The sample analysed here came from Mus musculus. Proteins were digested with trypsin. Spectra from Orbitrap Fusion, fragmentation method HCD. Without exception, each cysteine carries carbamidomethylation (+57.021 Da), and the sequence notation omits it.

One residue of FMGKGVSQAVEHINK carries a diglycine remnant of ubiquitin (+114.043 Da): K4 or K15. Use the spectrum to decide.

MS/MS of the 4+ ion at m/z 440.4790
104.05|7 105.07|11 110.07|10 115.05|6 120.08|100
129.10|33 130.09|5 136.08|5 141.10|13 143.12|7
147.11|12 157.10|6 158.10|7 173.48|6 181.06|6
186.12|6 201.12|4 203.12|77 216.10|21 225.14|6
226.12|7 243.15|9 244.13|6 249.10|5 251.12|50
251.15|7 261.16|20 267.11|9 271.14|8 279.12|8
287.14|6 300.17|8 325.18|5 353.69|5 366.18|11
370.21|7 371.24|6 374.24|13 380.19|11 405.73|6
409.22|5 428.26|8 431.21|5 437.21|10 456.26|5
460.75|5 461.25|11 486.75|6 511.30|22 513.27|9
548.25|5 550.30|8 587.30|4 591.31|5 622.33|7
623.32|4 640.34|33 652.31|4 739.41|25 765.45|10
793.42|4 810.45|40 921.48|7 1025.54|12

The ion evidence from y5 at 640.34, y6 at 739.41 and y7 at 810.45 matches a modified K4 and not a modification on K15. Result: site K4, FMGK[GG]GVSQAVEHINK.

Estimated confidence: 0.99
Peak labels: 104.05 = imm(M); 110.07 = imm(H); 120.08 = imm(F); 129.10 = y1-H2O; 130.09 = y1-NH3; 147.11 = y1; 157.10 = internal GV; 216.10 = internal SQ; 243.15 = y2-H2O; 244.13 = y2-NH3; 249.10 = internal EH-H2O; 251.12 = a2; 251.15 = internal HI; 261.16 = y2; 267.11 = internal EH; 279.12 = b2; 287.14 = internal SQA; 300.17 = internal GK[GG]; 366.18 = internal VEH; 370.21 = y6^2; 374.24 = y3; 380.19 = internal EHI; 405.73 = y7^2; 431.21 = internal MGK[GG]; 437.21 = internal AVEH; 456.26 = internal GK[GG]GV; 460.75 = y8-H2O^2; 461.25 = y8-NH3^2; 511.30 = y4; 513.27 = y9^2; 591.31 = y11^2; 622.33 = y5-H2O; 640.34 = y5; 739.41 = y6; 793.42 = y7-NH3; 810.45 = y7; 921.48 = y8-NH3; 1025.54 = y9